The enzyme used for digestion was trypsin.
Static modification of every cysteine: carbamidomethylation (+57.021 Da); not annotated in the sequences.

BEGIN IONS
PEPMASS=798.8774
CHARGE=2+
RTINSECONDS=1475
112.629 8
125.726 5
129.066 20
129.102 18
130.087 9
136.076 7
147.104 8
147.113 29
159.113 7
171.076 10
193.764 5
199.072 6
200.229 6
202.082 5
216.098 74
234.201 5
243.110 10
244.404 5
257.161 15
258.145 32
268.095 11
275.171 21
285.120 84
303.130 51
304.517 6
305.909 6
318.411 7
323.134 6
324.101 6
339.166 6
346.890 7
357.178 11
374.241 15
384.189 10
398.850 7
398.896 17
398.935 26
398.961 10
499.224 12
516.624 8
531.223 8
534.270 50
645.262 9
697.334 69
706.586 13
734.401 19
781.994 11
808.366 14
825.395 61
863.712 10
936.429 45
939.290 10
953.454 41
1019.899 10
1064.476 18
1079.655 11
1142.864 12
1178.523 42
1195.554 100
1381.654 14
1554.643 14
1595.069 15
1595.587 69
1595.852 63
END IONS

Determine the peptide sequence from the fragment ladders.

The precursor at m/z 798.8774, charge 2+, has a neutral mass of 1595.740 Da.

From the C-terminus, the y series, with water plus one proton (19.018) as its origin:
y1 147.113: +128.095 = K
y2 275.171: +128.058 = Q
y3 374.241: +99.070 = V
y4 534.270: +160.029 = C(+57.02)
y5 697.334: +163.064 = Y
y6 825.395: +128.061 = Q
y7 953.454: +128.059 = Q
y9 1195.554: +242.100 = a gap (could be N + Q, in either order)
y11 1381.654: +186.100 = a gap (could be S + V, in either order)
Whole peptide (MH+) minus the last y ion: 215.09 = a gap (could be N + T, or Q + S, in either order)

Starting from a proton (1.007), the b series reads from the N-terminus:
b2 216.098: +215.091 = a gap (could be N + T, or Q + S, in either order)
b3 303.130: +87.032 = S

Between the cleavages of b 303.130 and y 1195.554, by the precursor mass: 99.07 = V

Result: [gap 215.091]SV[gap 242.100]QQYCVQK, incomplete where a mass is shown.

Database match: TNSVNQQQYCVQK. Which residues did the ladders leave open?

- TN: calculated 215.091, observed 215.091
- NQ: calculated 242.102, observed 242.100
The whole peptide comes to 1595.736 Da, against 1595.740 measured.

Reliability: confident, 99%
What each peak is: y1 (147.11); y2 (275.17); y3 (374.24); y4 (534.27); y5 (697.33); y6 (825.40); y7 (953.45); y9 (1195.55); y11 (1381.65); b2 (216.10); b3 (303.13); y1-H2O (129.10); y1-NH3 (130.09); y2-H2O (257.16); y2-NH3 (258.15); y6-NH3 (808.37); y7-NH3 (936.43); y8-NH3 (1064.48); y9-NH3 (1178.52); b2-NH3 (199.07); b3-H2O (285.12); b4-H2O (384.19); internal NS (202.08); internal NQ (243.11); internal YC (324.10); internal NQQQ (499.22); immonium Y (136.08)